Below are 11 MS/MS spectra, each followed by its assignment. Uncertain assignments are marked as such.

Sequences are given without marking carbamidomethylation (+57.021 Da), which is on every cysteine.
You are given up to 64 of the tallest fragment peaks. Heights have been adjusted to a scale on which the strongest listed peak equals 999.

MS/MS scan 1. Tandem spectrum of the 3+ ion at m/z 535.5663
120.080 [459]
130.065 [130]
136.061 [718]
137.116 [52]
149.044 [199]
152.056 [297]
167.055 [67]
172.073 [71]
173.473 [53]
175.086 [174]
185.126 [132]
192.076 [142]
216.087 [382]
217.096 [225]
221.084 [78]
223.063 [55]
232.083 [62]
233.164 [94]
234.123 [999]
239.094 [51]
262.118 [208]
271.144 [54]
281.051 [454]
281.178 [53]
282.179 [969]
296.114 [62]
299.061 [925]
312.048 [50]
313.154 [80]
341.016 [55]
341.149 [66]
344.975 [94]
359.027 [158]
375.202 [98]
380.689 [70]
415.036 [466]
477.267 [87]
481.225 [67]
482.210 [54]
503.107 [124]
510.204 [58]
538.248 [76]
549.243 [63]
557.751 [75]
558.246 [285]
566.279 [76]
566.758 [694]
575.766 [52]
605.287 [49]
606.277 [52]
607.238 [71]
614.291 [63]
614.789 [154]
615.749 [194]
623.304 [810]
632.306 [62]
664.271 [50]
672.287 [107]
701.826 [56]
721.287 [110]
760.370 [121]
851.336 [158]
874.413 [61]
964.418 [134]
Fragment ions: imm(F) at 120.080 | int GN at 172.073 | y1 at 185.126 | y3-H2O 2+ at 216.087 | a2 at 234.123 | b2 at 262.118 | y2 at 282.179 | b3 at 375.202 | y7-H3PO4 2+ at 380.689 | y9-H3PO4 2+ at 481.225 | y10-H3PO4 2+ at 538.248 | y11-H3PO4 2+ at 566.758 | y11-NH3 2+ at 607.238 | y11 2+ at 615.749 | y6-H3PO4 at 623.304 | y5 at 664.271 | y12 2+ at 672.287 | y6 at 721.287 | y7-H3PO4 at 760.370 | y8-H3PO4 at 874.413
Peptide: NFIGNSNHGSQS(ph)PR(+10)
Estimated confidence: very likely
Alternative assignments: NFIGNSNHGS(ph)QSPR(+10) (long shot)
The peaks do not settle the modification site.
Explained intensity: 47%
Observed mass: 1603.677 Da

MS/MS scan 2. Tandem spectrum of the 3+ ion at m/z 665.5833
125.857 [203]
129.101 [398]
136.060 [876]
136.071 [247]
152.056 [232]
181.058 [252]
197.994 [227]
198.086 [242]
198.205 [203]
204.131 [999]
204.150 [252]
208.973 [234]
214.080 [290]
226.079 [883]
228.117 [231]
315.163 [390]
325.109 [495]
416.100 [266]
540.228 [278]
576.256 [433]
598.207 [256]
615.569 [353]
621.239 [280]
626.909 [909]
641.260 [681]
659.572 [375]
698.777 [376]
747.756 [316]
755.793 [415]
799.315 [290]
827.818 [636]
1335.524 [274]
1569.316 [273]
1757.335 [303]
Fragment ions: y1-H2O at 129.101 | y2 at 204.131 | b2-NH3 at 226.079 | y3-H2O at 315.163 | y9-H3PO4 2+ at 540.228 | y5 at 576.256 | b6-H2O at 598.207 | y11-H3PO4 2+ at 641.260 | precursor-H2O 3+ at 659.572 | y12-H3PO4 2+ at 698.777 | y12 2+ at 747.756 | y13-H3PO4 2+ at 755.793 | y14-H3PO4 2+ at 799.315 | y15-H3PO4 2+ at 827.818
Peptide: QNGSNDSDRYS(ph)DNEEGK
Estimated confidence: toss-up
Alternative assignments: QNGSNDS(ph)DRYSDNEEGK (toss-up)
The peaks do not settle the modification site.
Observed mass: 1993.728 Da

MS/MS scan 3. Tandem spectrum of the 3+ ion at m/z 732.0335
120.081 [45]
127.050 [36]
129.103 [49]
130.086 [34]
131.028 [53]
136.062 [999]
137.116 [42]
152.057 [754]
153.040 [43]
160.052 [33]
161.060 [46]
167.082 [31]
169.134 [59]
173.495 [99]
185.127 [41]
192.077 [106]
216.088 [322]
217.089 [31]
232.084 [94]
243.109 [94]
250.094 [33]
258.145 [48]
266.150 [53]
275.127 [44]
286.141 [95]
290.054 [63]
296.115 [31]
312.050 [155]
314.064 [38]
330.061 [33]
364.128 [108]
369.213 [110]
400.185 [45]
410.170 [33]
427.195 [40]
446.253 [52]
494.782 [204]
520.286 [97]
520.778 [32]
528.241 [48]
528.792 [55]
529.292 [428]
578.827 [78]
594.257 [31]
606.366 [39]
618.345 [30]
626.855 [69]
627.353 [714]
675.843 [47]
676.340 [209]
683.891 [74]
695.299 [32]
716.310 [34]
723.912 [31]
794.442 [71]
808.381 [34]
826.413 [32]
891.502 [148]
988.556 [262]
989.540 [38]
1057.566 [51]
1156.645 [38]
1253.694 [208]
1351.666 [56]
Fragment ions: y1 at 185.127 | int NQ at 243.109 | a3 at 258.145 | b3 at 286.141 | int PVS(ph) at 364.128 | y3 at 369.213 | b4 at 400.185 | y8 2+ at 446.253 | y9 2+ at 494.782 | b5 at 528.241 | y10-H3PO4 2+ at 529.292 | y11-H3PO4 2+ at 578.827 | y5 at 606.366 | y12-H3PO4 2+ at 627.353 | y12 2+ at 676.340 | y13-H3PO4 2+ at 683.891 | y7 at 794.442 | y8 at 891.502 | y9 at 988.556 | y10-H3PO4 at 1057.566 | y11-H3PO4 at 1156.645 | y12-H3PO4 at 1253.694 | y12 at 1351.666
Peptide: DGLNQTTIPVS(ph)PPSTTK(+8)PSR(+10)
Estimated confidence: near certain
Alternative assignments: none
Explained intensity: 45%
Observed mass: 2193.079 Da

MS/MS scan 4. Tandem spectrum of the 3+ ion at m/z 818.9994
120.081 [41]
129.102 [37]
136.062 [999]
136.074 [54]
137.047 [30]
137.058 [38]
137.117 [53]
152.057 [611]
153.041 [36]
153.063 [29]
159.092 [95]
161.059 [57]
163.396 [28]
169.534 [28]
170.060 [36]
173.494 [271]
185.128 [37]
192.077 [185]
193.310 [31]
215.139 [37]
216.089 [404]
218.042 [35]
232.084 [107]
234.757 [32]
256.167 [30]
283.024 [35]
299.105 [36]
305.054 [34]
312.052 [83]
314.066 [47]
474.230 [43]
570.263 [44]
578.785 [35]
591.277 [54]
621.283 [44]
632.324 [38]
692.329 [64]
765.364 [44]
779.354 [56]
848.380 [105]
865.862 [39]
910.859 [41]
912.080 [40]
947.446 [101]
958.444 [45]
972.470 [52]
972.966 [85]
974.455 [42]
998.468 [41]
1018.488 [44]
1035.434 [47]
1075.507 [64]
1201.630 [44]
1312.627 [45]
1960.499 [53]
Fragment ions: none
Peptide: none found
Observed mass: 2453.976 Da

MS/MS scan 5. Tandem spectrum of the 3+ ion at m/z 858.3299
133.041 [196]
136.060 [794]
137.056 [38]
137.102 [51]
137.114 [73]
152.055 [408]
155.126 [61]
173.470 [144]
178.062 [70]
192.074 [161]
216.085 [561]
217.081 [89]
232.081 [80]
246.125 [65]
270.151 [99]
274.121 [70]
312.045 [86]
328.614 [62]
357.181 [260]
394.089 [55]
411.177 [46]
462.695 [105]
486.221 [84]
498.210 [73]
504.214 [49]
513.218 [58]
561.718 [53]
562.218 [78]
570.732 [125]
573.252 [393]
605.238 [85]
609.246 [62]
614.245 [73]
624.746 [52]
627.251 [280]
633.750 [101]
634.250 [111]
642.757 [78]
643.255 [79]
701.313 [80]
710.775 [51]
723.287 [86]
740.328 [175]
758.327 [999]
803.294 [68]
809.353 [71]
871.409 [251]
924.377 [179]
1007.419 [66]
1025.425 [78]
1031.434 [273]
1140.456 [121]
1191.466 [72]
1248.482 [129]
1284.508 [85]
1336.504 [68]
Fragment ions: imm(C(cam)) at 133.041 | y1-H2O at 137.114 | y1 at 155.126 | int SE at 217.081 | int CL-CO at 246.125 | y2 at 270.151 | int CL at 274.121 | y3 at 357.181 | b3 at 411.177 | b8-H3PO4 2+ at 462.695 | y4 at 486.221 | b4 at 498.210 | b9-H3PO4 2+ at 513.218 | b10-H3PO4 2+ at 570.732 | y5 at 573.252 | b5-H2O at 609.246 | b11-H3PO4 2+ at 614.245 | y11 2+ at 624.746 | b5 at 627.251 | b12-H3PO4 2+ at 642.757 | b12-H3PO4 2+ isotope at 643.255 | y6 at 701.313 | b6 at 740.328 | y7 at 758.327 | b7-H3PO4 at 809.353 | y8 at 871.409 | b8-H3PO4 at 924.377 | b9-H3PO4 at 1025.425 | y9 at 1031.434 | b10-H3PO4 at 1140.456 | y10 at 1191.466 | y11 at 1248.482 | b12-H3PO4 at 1284.508
Peptide: ER(+10)DSELS(ph)DTDSGCCLGQSESDK(+8)
Estimated confidence: very likely
Alternative assignments: none
Explained intensity: 60%
Observed mass: 2571.968 Da

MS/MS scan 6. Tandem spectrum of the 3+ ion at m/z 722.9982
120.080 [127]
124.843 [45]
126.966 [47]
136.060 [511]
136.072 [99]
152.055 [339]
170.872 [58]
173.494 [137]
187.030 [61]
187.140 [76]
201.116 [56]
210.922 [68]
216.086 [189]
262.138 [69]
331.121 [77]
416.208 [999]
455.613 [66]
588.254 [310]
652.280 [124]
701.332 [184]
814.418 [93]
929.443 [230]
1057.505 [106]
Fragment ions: none
Peptide: unknown
Observed mass: 2165.973 Da

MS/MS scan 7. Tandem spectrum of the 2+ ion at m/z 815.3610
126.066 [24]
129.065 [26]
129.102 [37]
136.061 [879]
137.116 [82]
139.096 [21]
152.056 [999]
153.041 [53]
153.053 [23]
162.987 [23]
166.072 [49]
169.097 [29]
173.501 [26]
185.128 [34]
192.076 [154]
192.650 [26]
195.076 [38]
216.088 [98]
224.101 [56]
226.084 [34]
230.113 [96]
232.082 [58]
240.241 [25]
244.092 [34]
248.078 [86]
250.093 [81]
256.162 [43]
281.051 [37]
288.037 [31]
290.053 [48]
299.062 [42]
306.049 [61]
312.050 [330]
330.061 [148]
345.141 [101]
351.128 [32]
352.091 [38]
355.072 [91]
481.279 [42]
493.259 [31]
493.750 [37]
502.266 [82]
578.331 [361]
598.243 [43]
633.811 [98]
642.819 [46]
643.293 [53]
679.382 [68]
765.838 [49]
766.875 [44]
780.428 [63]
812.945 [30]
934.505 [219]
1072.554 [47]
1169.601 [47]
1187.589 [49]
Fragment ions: y1 at 185.128 | b2 at 230.113 | y2 at 256.162 | b3 at 345.141 | int PSS(ph) at 352.091 | y4 at 481.279 | y10-H3PO4 2+ at 502.266 | y5 at 578.331 | b6-H3PO4 at 598.243 | y12 2+ at 643.293 | y6 at 679.382 | y7 at 780.428 | y9 at 934.505
Peptide: TQDPSS(ph)PGTTPPQAR(+10)
Estimated confidence: very likely
Alternative assignments: TQDPS(ph)SPGTTPPQAR(+10) (long shot)
The peaks do not settle the modification site.
Explained intensity: 23%
Observed mass: 1628.707 Da

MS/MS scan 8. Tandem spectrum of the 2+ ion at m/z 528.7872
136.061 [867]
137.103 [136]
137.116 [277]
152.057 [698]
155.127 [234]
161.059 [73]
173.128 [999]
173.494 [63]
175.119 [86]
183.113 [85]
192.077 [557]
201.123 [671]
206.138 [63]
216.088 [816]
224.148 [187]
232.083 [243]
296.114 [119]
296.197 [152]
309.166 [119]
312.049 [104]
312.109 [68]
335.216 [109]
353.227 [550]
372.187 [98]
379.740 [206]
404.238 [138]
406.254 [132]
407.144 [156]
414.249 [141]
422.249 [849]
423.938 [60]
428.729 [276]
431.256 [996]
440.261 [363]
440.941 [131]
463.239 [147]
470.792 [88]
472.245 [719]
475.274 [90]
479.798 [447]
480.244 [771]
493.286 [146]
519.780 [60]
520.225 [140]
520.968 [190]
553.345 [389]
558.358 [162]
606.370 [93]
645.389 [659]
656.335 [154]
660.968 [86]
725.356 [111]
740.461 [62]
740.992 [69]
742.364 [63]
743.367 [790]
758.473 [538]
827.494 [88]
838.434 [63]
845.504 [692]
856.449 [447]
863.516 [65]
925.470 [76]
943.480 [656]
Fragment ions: y1-H2O at 137.116 | y1 at 155.127 | a2 at 173.128 | b2-H2O at 183.113 | b2 at 201.123 | int SK(+8)-H2O at 206.138 | int SK(+8) at 224.148 | b3-H2O at 296.197 | y3-H2O at 335.216 | y3 at 353.227 | y6 2+ at 372.187 | y7-H3PO4 2+ at 379.740 | y4-H3PO4 at 422.249 | y7 2+ at 428.729 | y8-H2O 2+ at 463.239 | y8 2+ at 472.245 | precursor-H3PO4 2+ at 479.798 | precursor-H2O 2+ at 519.780 | y4 at 520.225 | y5-H3PO4 at 558.358 | b6-H3PO4 at 606.370 | y6-H3PO4 at 645.389 | y5 at 656.335 | y6-H2O at 725.356 | y6 at 743.367 | y7-H3PO4 at 758.473 | y7-H2O at 838.434 | y8-H3PO4 at 845.504 | y7 at 856.449 | y8-H2O at 925.470 | y8 at 943.480
Peptide: ISLSK(+8)S(ph)PTK(+8)
Estimated confidence: very likely
Alternative assignments: none
Explained intensity: 57%
Observed mass: 1055.560 Da

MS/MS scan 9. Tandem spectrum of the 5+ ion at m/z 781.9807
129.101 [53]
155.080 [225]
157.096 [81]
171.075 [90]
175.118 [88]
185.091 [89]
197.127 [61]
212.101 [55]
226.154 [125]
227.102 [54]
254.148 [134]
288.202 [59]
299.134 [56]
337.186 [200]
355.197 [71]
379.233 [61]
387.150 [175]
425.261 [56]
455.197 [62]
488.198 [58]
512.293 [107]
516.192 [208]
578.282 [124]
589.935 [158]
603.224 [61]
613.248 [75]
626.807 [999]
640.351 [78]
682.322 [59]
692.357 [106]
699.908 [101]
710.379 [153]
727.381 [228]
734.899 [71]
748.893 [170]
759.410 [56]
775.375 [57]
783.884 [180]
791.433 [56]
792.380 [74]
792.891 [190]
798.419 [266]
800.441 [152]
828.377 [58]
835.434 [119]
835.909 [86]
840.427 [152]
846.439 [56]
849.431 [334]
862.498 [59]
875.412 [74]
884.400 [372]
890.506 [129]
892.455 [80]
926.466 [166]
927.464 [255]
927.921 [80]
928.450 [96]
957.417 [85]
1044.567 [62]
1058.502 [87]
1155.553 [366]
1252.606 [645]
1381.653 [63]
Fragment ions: int GV-CO at 129.101 | int PG at 155.080 | int GV at 157.096 | y1 at 175.118 | int SP at 185.091 | int PV at 197.127 | int EP at 227.102 | int PGV at 254.148 | y2 at 288.202 | int PGVT at 355.197 | int PSSD at 387.150 | y3 at 425.261 | int EPPM at 455.197 | y4 at 512.293 | int PSSDE at 516.192 | y10 2+ at 578.282 | y16 3+ at 589.935 | int PSSDEP at 613.248 | y11 2+ at 626.807 | y5 at 640.351 | y12-H2O 2+ at 682.322 | b7-H3PO4 at 710.379 | y6 at 727.381 | b14-H2O 2+ at 783.884 | b14 2+ at 792.891 | y7 at 798.419 | b15-H3PO4 2+ at 800.441 | b15-H2O 2+ at 840.427 | b15 2+ at 849.431 | y16 2+ at 884.400 | b17 2+ at 926.466 | y8 at 927.464 | y17 2+ at 927.921 | y9 at 1058.502 | y10 at 1155.553 | y11 at 1252.606 | y12 at 1381.653
Peptide: NS(ph)PVTKTPPRDLPTIPGVTSPSSDEPPMEASQSHLR
Estimated confidence: toss-up
Alternative assignments: NSPVTKT(ph)PPRDLPTIPGVTSPSSDEPPMEASQSHLR (long shot); NSPVT(ph)KTPPRDLPTIPGVTSPSSDEPPMEASQSHLR (long shot)
The peaks do not settle the modification site.
Observed mass: 3904.867 Da

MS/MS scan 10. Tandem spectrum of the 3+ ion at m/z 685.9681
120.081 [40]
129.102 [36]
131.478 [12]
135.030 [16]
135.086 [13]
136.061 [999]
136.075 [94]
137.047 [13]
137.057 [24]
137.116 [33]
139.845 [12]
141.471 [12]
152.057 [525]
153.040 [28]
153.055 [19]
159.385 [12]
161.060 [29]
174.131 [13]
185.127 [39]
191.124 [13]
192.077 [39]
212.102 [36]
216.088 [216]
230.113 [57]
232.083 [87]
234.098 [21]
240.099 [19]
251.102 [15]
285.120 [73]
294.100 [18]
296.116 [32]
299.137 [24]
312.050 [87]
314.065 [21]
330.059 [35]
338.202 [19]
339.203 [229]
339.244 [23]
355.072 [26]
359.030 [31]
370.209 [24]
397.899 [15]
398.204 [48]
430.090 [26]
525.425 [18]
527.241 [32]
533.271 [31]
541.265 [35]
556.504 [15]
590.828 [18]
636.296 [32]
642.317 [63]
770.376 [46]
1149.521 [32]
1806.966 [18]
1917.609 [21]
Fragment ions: none
Peptide: not identified
Observed mass: 2054.882 Da

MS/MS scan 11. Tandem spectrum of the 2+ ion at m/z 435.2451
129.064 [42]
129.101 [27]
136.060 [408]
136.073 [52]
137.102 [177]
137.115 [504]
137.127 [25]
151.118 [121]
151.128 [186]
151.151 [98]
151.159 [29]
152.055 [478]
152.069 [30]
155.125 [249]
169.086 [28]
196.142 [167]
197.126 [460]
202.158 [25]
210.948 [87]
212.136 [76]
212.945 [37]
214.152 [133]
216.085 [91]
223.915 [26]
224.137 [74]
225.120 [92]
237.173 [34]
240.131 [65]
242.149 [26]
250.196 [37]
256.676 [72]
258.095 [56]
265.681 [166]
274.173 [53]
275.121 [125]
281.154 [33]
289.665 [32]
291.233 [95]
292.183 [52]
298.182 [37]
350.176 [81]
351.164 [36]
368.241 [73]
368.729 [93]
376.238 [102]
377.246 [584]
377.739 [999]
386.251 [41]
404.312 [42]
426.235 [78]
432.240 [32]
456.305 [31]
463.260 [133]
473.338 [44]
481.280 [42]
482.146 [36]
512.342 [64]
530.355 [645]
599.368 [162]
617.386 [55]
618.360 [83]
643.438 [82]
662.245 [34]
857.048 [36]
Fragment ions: y1-H2O at 137.115 | y1 at 155.125 | a2 at 214.152 | b2-H2O at 224.137 | b2-NH3 at 225.120 | y4-H3PO4 2+ at 237.173 | b2 at 242.149 | y5-H3PO4 2+ at 265.681 | b3-H2O at 281.154 | y2 at 291.233 | precursor-H3PO4 2+ at 386.251 | y3 at 404.312 | precursor-H2O 2+ at 426.235 | y4-H3PO4 at 473.338 | b5-H3PO4 at 481.280 | y5-H3PO4 at 530.355 | b6-H3PO4 at 617.386 | y6-H3PO4 at 643.438
Peptide: QLGS(ph)LK(+8)K(+8)
Estimated confidence: near certain
Alternative assignments: none
Explained intensity: 30%
Observed mass: 868.476 Da

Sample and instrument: Sample from Homo sapiens. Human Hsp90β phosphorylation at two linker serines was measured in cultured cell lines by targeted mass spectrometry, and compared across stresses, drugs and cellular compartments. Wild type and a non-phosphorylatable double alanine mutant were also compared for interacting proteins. Recorded on Orbitrap Fusion.